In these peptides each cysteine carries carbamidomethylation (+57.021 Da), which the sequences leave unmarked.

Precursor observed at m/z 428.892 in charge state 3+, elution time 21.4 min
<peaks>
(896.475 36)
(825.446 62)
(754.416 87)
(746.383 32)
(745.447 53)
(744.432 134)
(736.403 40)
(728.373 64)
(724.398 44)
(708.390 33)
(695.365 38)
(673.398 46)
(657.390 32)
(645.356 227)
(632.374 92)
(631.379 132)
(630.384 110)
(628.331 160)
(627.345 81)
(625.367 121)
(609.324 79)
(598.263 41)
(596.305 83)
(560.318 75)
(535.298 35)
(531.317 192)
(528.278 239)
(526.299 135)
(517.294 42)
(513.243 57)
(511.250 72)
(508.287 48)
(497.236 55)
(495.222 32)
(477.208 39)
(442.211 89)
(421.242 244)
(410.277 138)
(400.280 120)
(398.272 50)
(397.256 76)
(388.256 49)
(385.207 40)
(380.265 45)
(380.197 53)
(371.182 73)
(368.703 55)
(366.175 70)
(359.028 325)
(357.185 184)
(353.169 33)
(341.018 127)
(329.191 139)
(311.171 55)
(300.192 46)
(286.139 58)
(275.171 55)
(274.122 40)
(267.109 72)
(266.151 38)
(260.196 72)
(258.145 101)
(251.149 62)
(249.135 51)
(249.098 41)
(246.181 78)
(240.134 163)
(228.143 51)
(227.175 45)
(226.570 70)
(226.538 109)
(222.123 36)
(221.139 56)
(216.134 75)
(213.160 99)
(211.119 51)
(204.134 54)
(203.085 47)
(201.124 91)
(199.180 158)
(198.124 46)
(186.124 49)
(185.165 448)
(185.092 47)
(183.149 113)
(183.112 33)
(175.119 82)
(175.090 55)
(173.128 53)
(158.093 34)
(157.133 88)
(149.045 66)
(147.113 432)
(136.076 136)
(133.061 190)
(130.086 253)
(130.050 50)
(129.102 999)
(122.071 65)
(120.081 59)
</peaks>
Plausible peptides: {"EKMAAEVEHIK": "99%"}
Modifications: none
Share of listed intensity explained: 28%
Cleavages seen: 9 of 10
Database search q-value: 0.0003
Source protein: Malonyl CoA-acyl carrier protein transacylase (Ferpe_0888, H9UBV7)
Location: 202-212
Species: Fervidobacterium pennivorans
Observed mass: 1283.654 Da
Assignments: 129.102 = y1-H2O+ | 147.113 = y1+ | 130.086 = y1-NH3+ | 240.134 = b2-H2O+ | 526.299 = y4+ | 625.367 = y5+ | 258.145 = b2+ | 442.211 = b4-H2O+ | 754.416 = y6+ | 397.256 = y3+ | 260.196 = y2+ | 825.446 = y7+ | 513.243 = b9++ | 368.703 = y6-H2O++ | 508.287 = y4-H2O+ | 736.403 = y6-H2O+ | 896.475 = y8+

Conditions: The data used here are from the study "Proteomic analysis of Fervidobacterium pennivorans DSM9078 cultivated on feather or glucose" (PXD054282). Organism(s): Fervidobacterium pennivorans DSM 9078. Recorded for this sample: strain: DSM 9078; genome: CP003260. Enzyme used for proteolysis: trypsin. Instrument of acquisition: Orbitrap Exploris 480.